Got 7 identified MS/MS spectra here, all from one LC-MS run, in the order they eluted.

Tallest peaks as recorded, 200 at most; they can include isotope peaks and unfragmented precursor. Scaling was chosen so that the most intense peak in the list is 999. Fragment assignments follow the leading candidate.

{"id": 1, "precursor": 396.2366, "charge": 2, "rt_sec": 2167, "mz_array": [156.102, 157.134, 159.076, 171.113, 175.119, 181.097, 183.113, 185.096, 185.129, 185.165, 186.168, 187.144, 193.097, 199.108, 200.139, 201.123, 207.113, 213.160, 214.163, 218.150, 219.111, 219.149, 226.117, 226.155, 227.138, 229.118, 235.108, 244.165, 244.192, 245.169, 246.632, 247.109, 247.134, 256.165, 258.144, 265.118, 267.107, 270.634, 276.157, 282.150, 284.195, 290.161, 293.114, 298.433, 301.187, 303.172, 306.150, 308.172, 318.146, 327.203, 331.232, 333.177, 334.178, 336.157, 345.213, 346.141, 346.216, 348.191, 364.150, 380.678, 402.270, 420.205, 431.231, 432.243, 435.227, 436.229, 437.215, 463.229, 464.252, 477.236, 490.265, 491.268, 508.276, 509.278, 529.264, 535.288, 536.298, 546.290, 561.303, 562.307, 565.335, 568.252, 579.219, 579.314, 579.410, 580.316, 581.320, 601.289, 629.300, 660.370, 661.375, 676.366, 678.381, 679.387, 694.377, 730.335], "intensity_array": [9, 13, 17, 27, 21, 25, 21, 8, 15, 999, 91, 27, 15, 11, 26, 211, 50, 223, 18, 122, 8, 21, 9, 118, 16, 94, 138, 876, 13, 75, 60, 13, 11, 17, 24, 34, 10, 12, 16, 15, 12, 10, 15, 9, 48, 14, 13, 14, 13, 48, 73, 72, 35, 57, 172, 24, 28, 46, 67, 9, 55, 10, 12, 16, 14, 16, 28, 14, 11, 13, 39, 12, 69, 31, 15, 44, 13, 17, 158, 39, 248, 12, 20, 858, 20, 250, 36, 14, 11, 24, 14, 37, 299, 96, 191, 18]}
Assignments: 244.165 = y2 +PK | 345.213 = y3 +T | 508.276 = y4 +Y | 579.314 = y5 +A | 290.161 = y5++ | 678.381 = y6 +V | 213.160 = b2 +LV | 284.195 = b3 +A | 226.155 = y2-H2O | 227.138 = y2-NH3 | 327.203 = y3-H2O | 490.265 = y4-H2O | 561.303 = y5-H2O | 660.370 = y6-H2O | 185.165 = a2 | 171.113 = int. VA | 181.097 = int. TP-H2O | 199.108 = int. TP | 207.113 = int. AY-CO | 235.108 = int. AY | 247.109 = int. YT-H2O | 265.118 = int. YT | 318.146 = int. AYT-H2O | 334.178 = int. VAY | 336.157 = int. AYT | 186.168 = a2 isotope | 214.163 = b2 isotope | 245.169 = y2 isotope | 346.216 = y3 isotope | 491.268 = y4-H2O isotope | 509.278 = y4 isotope | 562.307 = y5-H2O isotope | 580.316 = y5 isotope | 581.320 = y5 2nd isotope | 661.375 = y6-H2O isotope | 679.387 = y6 isotope
Candidates: {"LVAYTPK": 0.99}
Bond coverage: 5 of 6 | Protein's organism: Aquifex aeolicus

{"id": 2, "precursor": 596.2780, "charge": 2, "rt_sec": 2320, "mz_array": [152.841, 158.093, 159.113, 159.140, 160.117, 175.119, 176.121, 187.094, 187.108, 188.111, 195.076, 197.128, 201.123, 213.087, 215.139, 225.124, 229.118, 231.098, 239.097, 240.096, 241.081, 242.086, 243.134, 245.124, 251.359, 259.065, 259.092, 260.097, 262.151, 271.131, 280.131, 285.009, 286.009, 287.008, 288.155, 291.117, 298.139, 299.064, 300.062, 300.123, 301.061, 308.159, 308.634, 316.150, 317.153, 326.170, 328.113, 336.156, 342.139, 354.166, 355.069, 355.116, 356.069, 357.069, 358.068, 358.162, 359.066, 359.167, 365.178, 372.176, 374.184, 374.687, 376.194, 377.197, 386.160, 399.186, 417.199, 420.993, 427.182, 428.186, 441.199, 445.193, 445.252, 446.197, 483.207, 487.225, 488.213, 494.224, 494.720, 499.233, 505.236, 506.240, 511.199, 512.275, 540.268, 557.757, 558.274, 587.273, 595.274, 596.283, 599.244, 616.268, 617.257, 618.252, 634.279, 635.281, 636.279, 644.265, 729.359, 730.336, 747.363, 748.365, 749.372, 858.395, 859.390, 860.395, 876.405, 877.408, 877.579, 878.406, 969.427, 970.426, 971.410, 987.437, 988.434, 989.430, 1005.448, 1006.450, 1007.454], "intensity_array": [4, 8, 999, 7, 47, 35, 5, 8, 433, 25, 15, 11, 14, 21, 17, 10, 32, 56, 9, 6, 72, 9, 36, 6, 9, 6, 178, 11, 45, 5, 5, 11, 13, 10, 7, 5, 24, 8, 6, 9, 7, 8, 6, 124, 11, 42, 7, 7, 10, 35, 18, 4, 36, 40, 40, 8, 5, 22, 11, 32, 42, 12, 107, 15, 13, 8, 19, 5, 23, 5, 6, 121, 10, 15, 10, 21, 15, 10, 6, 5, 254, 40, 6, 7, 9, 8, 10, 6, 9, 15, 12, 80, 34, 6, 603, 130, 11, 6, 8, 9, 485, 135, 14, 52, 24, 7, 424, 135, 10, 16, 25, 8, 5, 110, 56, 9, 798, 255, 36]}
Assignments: 175.119 = y1 +R | 262.151 = y2 +S | 376.194 = y3 +N | 505.236 = y4 +E | 634.279 = y5 +E | 747.363 = y6 +I | 374.184 = y6++ | 876.405 = y7 +E | 1005.448 = y8 +E | 187.108 = b2 +SV | 316.150 = b3 +E | 445.193 = b4 +E | 558.274 = b5 +I | 158.093 = y1-NH3 | 245.124 = y2-NH3 | 359.167 = y3-NH3 | 487.225 = y4-H2O | 488.213 = y4-NH3 | 616.268 = y5-H2O | 617.257 = y5-NH3 | 308.634 = y5-H2O++ | 729.359 = y6-H2O | 730.336 = y6-NH3 | 365.178 = y6-H2O++ | 858.395 = y7-H2O | 987.437 = y8-H2O | 494.224 = y8-H2O++ | 494.720 = y8-NH3++ | 298.139 = b3-H2O | 427.182 = b4-H2O | 540.268 = b5-H2O | 159.113 = a2 | 288.155 = a3 | 417.199 = a4 | 587.273 = precursor-H2O++ | 201.123 = int. VE-CO | 215.139 = int. EI-CO | 225.124 = int. EI-H2O | 229.118 = int. VE | 231.098 = int. EE-CO | 241.081 = int. EE-H2O | 243.134 = int. EI | 259.092 = int. EE | 354.166 = int. EEI-H2O | 358.162 = int. VEE | 372.176 = int. EEI | 160.117 = a2 isotope | 176.121 = y1 isotope | 188.111 = b2 isotope | 242.086 = int. EE-H2O isotope | 260.097 = int. EE isotope | 317.153 = b3 isotope | 374.687 = y6++ isotope | 377.197 = y3 isotope | 428.186 = b4-H2O isotope | 446.197 = b4 isotope | 506.240 = y4 isotope | 635.281 = y5 isotope | 636.279 = y5 2nd isotope | 748.365 = y6 isotope | 749.372 = y6 2nd isotope | 877.408 = y7 isotope | 878.406 = y7 2nd isotope | 988.434 = y8-H2O isotope | 989.430 = y8-H2O 2nd isotope | 1006.450 = y8 isotope | 1007.454 = y8 2nd isotope
Candidates: {"SVEEIEENSR": 0.99}
Bond coverage: 8 of 9 | Protein's organism: Aquifex aeolicus

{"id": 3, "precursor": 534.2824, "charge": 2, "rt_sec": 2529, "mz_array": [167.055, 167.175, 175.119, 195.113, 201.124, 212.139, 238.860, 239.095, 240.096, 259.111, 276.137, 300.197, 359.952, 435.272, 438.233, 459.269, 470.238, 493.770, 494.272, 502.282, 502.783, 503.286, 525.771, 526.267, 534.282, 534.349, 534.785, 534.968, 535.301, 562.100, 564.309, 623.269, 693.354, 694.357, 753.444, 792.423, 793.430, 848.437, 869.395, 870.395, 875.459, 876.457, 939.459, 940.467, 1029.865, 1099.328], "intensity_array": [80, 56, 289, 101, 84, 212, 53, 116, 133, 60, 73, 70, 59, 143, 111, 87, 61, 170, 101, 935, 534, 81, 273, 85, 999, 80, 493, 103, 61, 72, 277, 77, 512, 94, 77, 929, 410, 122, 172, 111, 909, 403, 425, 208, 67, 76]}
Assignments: 175.119 = y1 +R | 435.272 = y3 +FI | 564.309 = y4 +E | 693.354 = y5 +E | 792.423 = y6 +V | 939.459 = y7 +M[+15.9949] | 470.238 = y7++ | 276.137 = b2 +KM[+15.9949] | 875.459 = y7-CH4SO | 438.233 = y7-CH4SO++ | 212.139 = b2-CH4SO | 259.111 = b2-NH3 | 502.282 = precursor-CH4SO++ | 525.771 = precursor-NH3++ | 534.282 = precursor++ | 502.783 = precursor-CH4SO++ isotope | 503.286 = precursor-CH4SO++ 2nd isotope | 526.267 = precursor-NH3++ isotope | 534.785 = precursor++ isotope | 694.357 = y5 isotope | 793.430 = y6 isotope | 876.457 = y7-CH4SO isotope | 940.467 = y7 isotope
Candidates: {"KM[+15.9949]VEEFIR": 0.99}
Bond coverage: 6 of 7 | Protein's organism: Aquifex aeolicus

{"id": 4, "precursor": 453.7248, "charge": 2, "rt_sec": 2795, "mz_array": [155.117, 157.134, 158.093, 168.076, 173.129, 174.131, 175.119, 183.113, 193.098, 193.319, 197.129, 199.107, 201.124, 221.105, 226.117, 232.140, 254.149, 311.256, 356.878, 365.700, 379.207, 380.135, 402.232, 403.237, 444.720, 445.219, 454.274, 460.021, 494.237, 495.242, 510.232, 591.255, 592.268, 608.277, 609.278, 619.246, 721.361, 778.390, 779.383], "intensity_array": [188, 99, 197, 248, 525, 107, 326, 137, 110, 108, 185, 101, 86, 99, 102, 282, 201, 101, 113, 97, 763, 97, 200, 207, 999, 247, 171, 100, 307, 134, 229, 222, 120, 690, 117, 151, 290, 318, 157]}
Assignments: 175.119 = y1 +R | 232.140 = y2 +G | 379.207 = y3 +F | 494.237 = y4 +D | 608.277 = y5 +N | 721.361 = y6 +I | 778.390 = y7 +G | 591.255 = y5-NH3 | 168.076 = b2-H2O | 510.232 = b5-H2O | 158.093 = a2 | 444.720 = precursor-H2O++ | 445.219 = precursor-H2O++ isotope | 495.242 = y4 isotope | 609.278 = y5 isotope
Candidates: {"QGINDFGR": 0.99}
Bond coverage: 7 of 7 | Protein's organism: Aquifex aeolicus

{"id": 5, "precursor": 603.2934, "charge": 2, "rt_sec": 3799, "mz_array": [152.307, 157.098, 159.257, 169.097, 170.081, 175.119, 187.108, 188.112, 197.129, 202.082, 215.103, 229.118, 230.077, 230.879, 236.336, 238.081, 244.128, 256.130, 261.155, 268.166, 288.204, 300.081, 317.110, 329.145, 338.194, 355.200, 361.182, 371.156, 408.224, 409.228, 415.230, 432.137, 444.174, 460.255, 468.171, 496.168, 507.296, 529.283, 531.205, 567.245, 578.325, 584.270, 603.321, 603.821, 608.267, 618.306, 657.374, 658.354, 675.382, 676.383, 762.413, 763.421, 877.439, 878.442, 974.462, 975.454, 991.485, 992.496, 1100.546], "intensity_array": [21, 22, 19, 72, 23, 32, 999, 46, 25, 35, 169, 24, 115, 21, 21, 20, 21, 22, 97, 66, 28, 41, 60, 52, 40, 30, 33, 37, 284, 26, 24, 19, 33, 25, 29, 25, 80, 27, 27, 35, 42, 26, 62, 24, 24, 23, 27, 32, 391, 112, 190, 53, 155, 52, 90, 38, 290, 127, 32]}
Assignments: 261.155 = y2 +NK | 408.224 = y3 +F | 507.296 = y4 +V | 578.325 = y5 +A | 675.382 = y6 +P | 338.194 = y6++ | 762.413 = y7 +S | 877.439 = y8 +D | 991.485 = y9 +N | 215.103 = b2 +DV | 329.145 = b3 +N | 444.174 = b4 +D | 531.205 = b5 +S | 244.128 = y2-NH3 | 658.354 = y6-NH3 | 974.462 = y9-NH3 | 187.108 = a2 | 169.097 = int. PA | 202.082 = int. ND-CO | 230.077 = int. ND | 256.130 = int. SPA | 268.166 = int. PAV | 317.110 = int. NDS | 355.200 = int. SPAV | 371.156 = int. DSPA | 188.112 = a2 isotope | 409.228 = y3 isotope | 676.383 = y6 isotope | 763.421 = y7 isotope | 878.442 = y8 isotope | 992.496 = y9 isotope
Candidates: {"DVNDSPAVFNK": 0.99}
Bond coverage: 8 of 10 | Protein's organism: Aquifex aeolicus

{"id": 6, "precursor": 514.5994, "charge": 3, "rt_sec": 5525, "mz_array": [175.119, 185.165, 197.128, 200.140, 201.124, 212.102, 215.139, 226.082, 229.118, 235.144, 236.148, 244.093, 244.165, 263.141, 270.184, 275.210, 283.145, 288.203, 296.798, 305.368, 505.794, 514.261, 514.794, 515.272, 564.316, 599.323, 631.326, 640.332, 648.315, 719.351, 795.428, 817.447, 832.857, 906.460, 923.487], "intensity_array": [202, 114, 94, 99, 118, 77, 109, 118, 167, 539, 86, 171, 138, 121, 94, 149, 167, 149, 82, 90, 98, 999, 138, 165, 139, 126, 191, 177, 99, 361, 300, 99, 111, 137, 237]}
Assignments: 275.210 = y2 +KK | 795.428 = y6 | 923.487 = y7 +Q | 640.332 = y10++ +ENI | 263.141 = b2 +YV | 906.460 = y7-NH3 | 631.326 = y10-H2O++ | 235.144 = a2 | 236.148 = a2 isotope
Candidates: {"YVENIQDYLEKK": 0.90}
Bond coverage: 4 of 11 | Protein's organism: Aquifex aeolicus

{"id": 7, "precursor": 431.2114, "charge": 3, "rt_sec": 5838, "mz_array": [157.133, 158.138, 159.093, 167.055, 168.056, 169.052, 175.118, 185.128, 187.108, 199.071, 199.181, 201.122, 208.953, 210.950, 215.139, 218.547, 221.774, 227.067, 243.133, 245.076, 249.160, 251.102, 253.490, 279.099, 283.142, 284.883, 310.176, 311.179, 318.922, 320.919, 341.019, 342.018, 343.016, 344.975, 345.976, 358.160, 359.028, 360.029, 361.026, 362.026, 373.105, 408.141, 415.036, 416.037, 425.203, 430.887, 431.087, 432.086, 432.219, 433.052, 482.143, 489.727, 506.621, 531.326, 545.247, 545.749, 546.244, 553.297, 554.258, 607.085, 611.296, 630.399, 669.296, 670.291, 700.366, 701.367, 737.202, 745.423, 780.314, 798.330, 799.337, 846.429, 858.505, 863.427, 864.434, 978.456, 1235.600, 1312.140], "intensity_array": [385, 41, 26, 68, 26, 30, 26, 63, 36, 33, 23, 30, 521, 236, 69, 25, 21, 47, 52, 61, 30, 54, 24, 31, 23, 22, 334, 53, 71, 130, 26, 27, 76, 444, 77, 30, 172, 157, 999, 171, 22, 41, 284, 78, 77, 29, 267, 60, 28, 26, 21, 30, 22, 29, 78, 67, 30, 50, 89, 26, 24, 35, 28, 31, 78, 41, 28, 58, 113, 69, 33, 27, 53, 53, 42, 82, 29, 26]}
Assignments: 310.176 = y2 +YK | 425.203 = y3 +D | 553.297 = y4 +K | 700.366 = y5 +F | 863.427 = y6 +Y | 978.456 = y7 +D | 489.727 = y7++ | 554.258 = y8++ +E | 185.128 = b2 +AL | 545.247 = y8-H2O++ | 157.133 = a2 | 358.160 = int. LED | 408.141 = int. EDY | 158.138 = a2 isotope | 311.179 = y2 isotope | 545.749 = y8-H2O++ isotope | 701.367 = y5 isotope | 864.434 = y6 isotope
Candidates: {"ALEDYFKDYK": 0.99}
Bond coverage: 7 of 9 | Protein's organism: Aquifex aeolicus

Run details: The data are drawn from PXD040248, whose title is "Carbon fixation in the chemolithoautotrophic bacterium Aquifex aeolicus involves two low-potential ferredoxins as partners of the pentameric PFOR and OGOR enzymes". Organism of origin: Aquifex aeolicus. The sample: strain: VF5; material: cells; medium: SME mineral medium with H2/CO2 and thiosulfate; time: late exponential phase; extract: soluble fraction. Digestion of the proteins employed trypsin. Mass spectrometer: Q Exactive. Fragmentation method: HCD.